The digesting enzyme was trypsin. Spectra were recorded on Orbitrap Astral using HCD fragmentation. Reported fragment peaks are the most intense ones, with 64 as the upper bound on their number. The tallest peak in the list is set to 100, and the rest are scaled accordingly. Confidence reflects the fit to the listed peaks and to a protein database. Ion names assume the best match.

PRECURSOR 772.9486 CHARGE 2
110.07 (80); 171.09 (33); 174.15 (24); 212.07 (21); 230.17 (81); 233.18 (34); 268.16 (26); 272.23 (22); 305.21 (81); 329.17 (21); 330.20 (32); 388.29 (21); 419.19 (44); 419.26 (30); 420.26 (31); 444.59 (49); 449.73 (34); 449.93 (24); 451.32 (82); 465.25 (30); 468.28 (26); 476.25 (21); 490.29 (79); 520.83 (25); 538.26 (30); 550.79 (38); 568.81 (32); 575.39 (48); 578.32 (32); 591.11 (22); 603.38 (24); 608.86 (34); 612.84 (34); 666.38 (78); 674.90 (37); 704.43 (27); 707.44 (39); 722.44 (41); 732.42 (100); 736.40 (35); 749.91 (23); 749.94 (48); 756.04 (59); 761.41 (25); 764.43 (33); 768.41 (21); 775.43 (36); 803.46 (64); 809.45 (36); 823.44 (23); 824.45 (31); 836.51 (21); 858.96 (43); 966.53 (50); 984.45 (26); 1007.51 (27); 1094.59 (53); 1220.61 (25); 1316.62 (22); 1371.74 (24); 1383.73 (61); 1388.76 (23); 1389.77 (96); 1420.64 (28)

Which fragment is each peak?
y1 at 451.32 | b1 at 419.26 | b2 at 490.29 | b3 at 603.38 | b4 at 732.42 | b5 at 803.46 | b6 at 966.53 | b7 at 1094.59 | a3 at 575.39 | a4 at 704.43

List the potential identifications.
[+304.2071]-NALEAYQK[+304.2071]
Probability: 99%